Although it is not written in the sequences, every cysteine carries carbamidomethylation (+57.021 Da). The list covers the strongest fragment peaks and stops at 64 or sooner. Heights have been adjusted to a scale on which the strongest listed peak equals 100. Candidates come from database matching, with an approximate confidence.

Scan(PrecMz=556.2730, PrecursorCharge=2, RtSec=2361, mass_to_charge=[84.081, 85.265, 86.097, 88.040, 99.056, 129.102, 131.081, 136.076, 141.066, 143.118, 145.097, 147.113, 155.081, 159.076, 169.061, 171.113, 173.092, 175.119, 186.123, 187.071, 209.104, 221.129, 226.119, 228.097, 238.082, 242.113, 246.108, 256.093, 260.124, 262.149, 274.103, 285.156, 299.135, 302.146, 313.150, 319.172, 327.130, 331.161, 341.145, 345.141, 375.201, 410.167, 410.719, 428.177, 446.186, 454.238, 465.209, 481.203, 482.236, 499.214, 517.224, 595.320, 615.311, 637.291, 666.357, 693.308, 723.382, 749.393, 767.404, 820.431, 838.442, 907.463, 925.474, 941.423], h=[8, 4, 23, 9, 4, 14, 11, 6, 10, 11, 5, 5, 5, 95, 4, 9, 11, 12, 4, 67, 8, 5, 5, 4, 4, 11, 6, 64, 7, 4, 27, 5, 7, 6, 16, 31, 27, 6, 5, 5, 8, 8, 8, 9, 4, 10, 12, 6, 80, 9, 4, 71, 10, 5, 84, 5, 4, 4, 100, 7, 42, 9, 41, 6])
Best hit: DASATAIYGSR
Match confidence: 0.99
Lower-ranked matches: none found
Calculated monoisotopic mass: 1110.5306 Da; Mass error: +0.8 ppm; Matched intensity: 84%; Bonds covered: 9 of 10; Stretches of unproven order: D1-A2
Peaks accounted for:
86.097: immonium L/I
88.040: a1
136.076: immonium Y
145.097: int(AT-CO)
155.081: int(AT-H2O)
159.076: a2
169.061: b2-H2O
173.092: int(AT)
175.119: y1
187.071: b2
242.113: int(SAT-H2O)
246.108: a3
256.093: b3-H2O
260.124: int(SAT)
262.149: y2
274.103: b3
302.146: y3-NH3
319.172: y3
327.130: b4-H2O
331.161: int(ASAT)
345.141: b4
375.201: y7-H2O++
410.719: y8-H2O++
428.177: b5-H2O
446.186: b5
454.238: y9-H2O++
465.209: y4-NH3
482.236: y4
499.214: b6-H2O
517.224: b6
595.320: y5
666.357: y6
749.393: y7-H2O
767.404: y7
820.431: y8-H2O
838.442: y8
907.463: y9-H2O
925.474: y9

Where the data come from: Sample species: Segatella baroniae B14. The sample: strain: B14; material: cells; medium: M2-B. The enzyme used for digestion was trypsin. Setup: Q Exactive HF, HCD.